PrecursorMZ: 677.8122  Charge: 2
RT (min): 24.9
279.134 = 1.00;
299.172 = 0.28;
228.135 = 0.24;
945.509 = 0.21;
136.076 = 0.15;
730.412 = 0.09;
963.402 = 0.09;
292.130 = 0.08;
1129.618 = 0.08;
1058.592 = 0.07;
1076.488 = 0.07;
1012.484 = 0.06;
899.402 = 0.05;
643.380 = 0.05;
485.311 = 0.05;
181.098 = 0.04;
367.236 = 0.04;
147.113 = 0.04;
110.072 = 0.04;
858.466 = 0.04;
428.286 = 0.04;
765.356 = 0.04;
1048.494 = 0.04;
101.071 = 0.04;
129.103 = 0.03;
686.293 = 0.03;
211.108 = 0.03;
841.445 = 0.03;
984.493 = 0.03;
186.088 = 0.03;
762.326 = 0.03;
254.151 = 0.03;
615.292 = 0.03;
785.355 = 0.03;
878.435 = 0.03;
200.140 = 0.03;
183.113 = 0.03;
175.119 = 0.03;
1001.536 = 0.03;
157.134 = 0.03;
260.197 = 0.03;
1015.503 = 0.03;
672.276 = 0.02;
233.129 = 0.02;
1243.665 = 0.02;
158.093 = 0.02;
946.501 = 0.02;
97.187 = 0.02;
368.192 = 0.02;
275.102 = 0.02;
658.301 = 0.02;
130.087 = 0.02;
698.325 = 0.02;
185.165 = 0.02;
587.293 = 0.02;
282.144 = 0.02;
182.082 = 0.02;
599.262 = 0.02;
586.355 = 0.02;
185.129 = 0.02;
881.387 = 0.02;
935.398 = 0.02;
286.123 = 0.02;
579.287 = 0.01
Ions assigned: 182.082 -> y1 +Y; 279.134 -> y2 +P; 292.130 -> b2 +YQ; 615.292 -> b5 +VSH; 762.326 -> b6 +M(+15.99); 963.402 -> b8 +SN; 1076.488 -> b9 +I; 275.102 -> b2-NH3; 698.325 -> b6-CH4SO; 785.355 -> b7-CH4SO; 899.402 -> b8-CH4SO; 1012.484 -> b9-CH4SO; 587.293 -> a5; 1048.494 -> a9; 101.071 -> immonium Q; 110.072 -> immonium H; 136.076 -> immonium Y
ID: YQVSHM(+15.99)SNIPY - 98%
Modified residues: oxidation on M6
Precursor error: +5.5 ppm
Intensity explained: 46%
Bond coverage: 6 of 10
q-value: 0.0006
Protein match: Vitellogenin B (A0A4Y5R7W2)
Observed mass: 1353.610 Da
Termini: one end was not made by the enzyme

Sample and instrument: Six edible insect species were profiled by nanoflow LC-MS/MS to build homology-based protein databases and detect allergens. The design compares species rather than treatments. The sample: material: dried whole insect powder. Proteins were subjected to digestion with trypsin. Analysis was carried out on Q Exactive HF.